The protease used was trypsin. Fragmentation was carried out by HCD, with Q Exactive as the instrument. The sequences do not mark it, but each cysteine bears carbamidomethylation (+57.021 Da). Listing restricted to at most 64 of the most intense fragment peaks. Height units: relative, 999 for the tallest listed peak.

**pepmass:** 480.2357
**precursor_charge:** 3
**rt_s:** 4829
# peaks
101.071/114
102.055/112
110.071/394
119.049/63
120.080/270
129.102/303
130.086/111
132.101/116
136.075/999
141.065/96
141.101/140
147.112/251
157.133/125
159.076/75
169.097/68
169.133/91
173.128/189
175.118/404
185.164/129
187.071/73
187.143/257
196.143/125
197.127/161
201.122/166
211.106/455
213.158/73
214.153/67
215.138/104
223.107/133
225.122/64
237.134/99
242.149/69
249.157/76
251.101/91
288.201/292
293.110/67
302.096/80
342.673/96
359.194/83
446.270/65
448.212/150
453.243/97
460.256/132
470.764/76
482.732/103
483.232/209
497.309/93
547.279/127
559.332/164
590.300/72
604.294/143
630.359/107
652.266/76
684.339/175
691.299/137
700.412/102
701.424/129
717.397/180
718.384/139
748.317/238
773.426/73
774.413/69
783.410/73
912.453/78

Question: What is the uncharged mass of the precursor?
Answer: (m/z − 1.00728) × 3 = 1437.685 Da.

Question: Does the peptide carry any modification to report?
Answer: None.

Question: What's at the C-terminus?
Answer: It is arginine (R).

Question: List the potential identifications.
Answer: YSLYEVHVSGER
Match probability: 99%

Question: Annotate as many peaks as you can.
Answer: 175.118 y1+ | 448.212 y4+ | 547.279 y5+ | 684.339 y6+ | 342.673 y6++ | 783.410 y7+ | 912.453 y8+ | 251.101 b2+ | 223.107 a2+ | 102.055 E immonium | 110.071 H immonium | 136.075 Y immonium